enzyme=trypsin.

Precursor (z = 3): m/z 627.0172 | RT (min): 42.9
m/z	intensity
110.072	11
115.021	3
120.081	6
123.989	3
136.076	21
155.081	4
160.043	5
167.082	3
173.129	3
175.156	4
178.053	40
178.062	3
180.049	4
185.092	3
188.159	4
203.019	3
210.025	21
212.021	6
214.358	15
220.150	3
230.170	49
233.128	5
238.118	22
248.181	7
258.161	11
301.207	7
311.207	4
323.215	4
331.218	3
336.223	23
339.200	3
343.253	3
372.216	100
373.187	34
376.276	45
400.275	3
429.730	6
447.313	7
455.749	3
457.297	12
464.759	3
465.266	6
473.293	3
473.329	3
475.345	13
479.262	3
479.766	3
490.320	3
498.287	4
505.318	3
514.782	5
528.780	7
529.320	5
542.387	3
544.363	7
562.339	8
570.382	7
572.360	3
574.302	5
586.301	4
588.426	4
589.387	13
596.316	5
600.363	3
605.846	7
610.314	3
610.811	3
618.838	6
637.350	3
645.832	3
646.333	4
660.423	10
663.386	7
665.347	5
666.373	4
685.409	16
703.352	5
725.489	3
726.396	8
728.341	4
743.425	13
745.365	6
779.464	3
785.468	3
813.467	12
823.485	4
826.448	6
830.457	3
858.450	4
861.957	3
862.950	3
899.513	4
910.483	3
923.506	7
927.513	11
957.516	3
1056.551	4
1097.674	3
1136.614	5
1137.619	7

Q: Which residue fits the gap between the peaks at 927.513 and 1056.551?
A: For a gap of 129.038, the match is glutamate (E), with residue mass 129.043.

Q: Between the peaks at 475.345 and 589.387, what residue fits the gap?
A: Delta = 114.042; match: asparagine (N) (residue mass 114.043).

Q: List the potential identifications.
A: (+229.16)-ERLDPSEYANVK(+229.16)
Chance of being right: 99%
Lower-ranked matches: none close

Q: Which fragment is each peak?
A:
mz,ion
376.28,y1+ +K(+229.16)
475.35,y2+ +V
589.39,y3+ +N
660.42,y4+ +A
823.49,y5+ +Y
1136.61,y8+ +PSE
258.16,b2++ +(+229.16)-ER
743.43,b4+ +LD
372.22,b4++
927.51,b6+ +PS
1056.55,b7+ +E
528.78,b7++
610.31,b8++ +Y
645.83,b9++ +A
572.36,y3-NH3+
498.29,b2-NH3+
726.40,b4-NH3+
910.48,b6-NH3+
455.75,b6-NH3++
331.22,a1+
899.51,a6+
136.08,Imm-Y
230.17,intact tag
610.81,b8++ iso1
646.33,b9++ iso1
1137.62,y8+ iso1